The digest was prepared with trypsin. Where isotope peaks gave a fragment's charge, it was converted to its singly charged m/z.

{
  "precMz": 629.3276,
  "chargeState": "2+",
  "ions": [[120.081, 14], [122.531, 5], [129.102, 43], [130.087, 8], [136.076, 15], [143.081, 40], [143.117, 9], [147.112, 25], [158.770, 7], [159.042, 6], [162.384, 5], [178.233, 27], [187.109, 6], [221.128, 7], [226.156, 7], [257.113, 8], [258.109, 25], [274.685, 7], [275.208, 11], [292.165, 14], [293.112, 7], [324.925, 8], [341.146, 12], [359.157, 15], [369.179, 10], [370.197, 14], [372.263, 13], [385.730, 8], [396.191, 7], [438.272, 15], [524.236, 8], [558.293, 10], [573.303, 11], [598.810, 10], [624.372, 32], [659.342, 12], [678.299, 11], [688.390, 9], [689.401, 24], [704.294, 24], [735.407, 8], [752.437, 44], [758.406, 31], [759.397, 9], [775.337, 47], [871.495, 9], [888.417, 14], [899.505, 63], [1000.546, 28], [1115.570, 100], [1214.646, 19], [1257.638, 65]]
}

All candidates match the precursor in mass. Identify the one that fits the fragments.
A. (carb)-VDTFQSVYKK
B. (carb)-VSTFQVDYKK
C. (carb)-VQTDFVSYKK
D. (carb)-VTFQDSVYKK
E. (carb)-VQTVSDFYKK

The peptide is (carb)-VDTFQSVYKK (A). The matched b and y ions number 12 for A, 6 for B, 7 for C, 8 for D and 6 for E.

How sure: 85%
Assigned peaks:
* 120.081 = imm(F)
* 129.102 = y1-H2O+
* 130.087 = y1-NH3+
* 136.076 = imm(Y)
* 143.081 = b1+
* 147.112 = y1+
* 187.109 = SV internal
* 258.109 = b2+
* 275.208 = y2+
* 292.165 = YK internal
* 341.146 = b3-H2O+
* 359.157 = b3+
* 438.272 = y3+
* 558.293 = y9++
* 624.372 = y5+
* 704.294 = b6-NH3+
* 735.407 = y6-NH3+
* 752.437 = y6+
* 899.505 = y7+
* 1000.546 = y8+
* 1115.570 = y9+